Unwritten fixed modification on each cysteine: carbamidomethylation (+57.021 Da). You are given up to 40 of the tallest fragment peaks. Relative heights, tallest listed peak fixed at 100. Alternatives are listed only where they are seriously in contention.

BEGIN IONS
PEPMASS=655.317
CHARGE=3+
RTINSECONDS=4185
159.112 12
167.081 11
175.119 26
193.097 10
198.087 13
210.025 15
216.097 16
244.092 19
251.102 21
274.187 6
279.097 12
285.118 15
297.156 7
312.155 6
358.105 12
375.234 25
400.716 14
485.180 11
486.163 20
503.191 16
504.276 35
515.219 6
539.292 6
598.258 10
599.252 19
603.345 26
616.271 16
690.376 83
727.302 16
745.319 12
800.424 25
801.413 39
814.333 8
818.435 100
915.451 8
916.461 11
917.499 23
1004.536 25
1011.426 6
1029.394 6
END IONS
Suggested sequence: QMDQLESQSVQSVETVR
Conf.: 99%
Share of listed intensity explained: 80%
Backbone bonds with an ion: 12 of 16
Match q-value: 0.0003
Neutral mass: 1962.929 Da
Order not shown by the fragments: Q1-Q4, S7-Q8
What each peak is: 175.119 is y1, 274.187 is y2, 375.234 is y3, 504.276 is y4, 603.345 is y5, 690.376 is y6, 818.435 is y7, 917.499 is y8, 1004.536 is y9, 503.191 is b4, 616.271 is b5, 745.319 is b6, 800.424 is y7-H2O, 801.413 is y7-NH3, 400.716 is y7-H2O++, 358.105 is b3-NH3, 485.180 is b4-H2O, 486.163 is b4-NH3, 598.258 is b5-H2O, 599.252 is b5-NH3, 727.302 is b6-H2O, 814.333 is b7-H2O, 198.087 is internal SQ-H2O, 216.097 is internal SQ, 244.092 is internal DQ

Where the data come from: The origin of the sample is Salmo salar. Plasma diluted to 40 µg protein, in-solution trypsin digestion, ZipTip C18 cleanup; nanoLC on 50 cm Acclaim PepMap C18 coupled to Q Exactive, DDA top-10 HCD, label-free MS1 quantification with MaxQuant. Sample conditions: material: blood plasma. Digestion enzyme: trypsin. Measured on Q Exactive.